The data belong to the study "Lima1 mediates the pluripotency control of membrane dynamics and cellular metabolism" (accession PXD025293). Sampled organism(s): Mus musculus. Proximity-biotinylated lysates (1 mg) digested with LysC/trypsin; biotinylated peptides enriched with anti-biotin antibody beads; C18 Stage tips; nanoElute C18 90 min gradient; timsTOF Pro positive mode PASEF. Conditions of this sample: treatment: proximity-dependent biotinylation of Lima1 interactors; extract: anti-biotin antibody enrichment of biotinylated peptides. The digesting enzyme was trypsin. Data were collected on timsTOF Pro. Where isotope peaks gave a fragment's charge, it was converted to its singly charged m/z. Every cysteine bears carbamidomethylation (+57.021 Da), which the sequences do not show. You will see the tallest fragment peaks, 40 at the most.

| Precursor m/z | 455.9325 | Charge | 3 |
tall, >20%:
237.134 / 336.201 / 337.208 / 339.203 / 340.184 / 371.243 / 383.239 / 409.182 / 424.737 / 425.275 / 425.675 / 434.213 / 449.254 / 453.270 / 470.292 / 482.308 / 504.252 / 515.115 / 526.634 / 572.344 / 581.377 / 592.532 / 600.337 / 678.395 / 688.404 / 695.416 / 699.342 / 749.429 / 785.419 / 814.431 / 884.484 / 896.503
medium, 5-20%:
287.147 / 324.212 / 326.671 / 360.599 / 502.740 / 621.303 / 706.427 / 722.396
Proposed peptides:
1) KLDLFAN(-nh3)VVHVK (70%)
Precursor neutral mass: 1364.776 Da
Peak annotations:
237.134,int. VH
336.201,int. VVH
339.203,b3-18
340.184,b3-17
383.239,y3
453.270,b4-17
470.292,b4
482.308,y4
581.377,y5
600.337,b5-17
678.395,y6
688.404,b6
749.429,y7
785.419,b7
884.484,b8
896.503,y8